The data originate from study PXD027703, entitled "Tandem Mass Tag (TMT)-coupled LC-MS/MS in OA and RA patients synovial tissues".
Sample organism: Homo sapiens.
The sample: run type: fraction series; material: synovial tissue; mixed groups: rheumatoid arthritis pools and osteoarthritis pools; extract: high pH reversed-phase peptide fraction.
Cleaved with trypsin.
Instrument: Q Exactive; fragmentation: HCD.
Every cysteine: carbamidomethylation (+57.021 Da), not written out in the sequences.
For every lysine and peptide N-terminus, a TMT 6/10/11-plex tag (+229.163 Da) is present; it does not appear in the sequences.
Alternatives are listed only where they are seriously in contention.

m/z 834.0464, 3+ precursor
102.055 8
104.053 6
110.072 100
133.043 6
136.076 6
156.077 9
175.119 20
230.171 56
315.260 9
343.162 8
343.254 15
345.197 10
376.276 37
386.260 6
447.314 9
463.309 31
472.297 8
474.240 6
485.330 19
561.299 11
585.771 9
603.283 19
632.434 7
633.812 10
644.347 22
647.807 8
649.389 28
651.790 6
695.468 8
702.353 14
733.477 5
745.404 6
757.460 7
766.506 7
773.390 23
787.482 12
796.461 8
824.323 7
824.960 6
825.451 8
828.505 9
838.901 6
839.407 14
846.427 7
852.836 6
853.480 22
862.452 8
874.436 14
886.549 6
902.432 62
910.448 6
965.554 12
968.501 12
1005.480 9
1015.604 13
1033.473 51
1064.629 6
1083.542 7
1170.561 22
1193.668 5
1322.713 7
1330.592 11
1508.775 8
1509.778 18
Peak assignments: 376.276 y1, 463.309 y2, 649.389 y3, 796.461 y4, 853.480 y5, 968.501 y6, 1083.542 y7, 1170.561 y8, 1330.592 y9, 343.254 b1, 472.297 b2, 644.347 b4, 773.390 b5, 902.432 b6, 1033.473 b7, 585.771 b8(2+), 824.323 b12(2+), 852.836 b13(2+), 315.260 a1, 874.436 a6, 1005.480 a7, 102.055 imm. E, 104.053 imm. M, 110.072 imm. H, 133.043 imm. C(cam), 230.171 intact tag
Interpretation: IEGDEEMHCSDDGFWSK - 0.99
Modified residues: only the fixed ones | Theoretical neutral mass: 2499.1088 Da | Matched intensity: 63% | Backbone bonds with an ion: 15 of 16 | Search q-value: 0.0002 | Protein: Complement factor H (CFH, P08603) | Taxon: Homo sapiens | Neutral mass: 2499.117 Da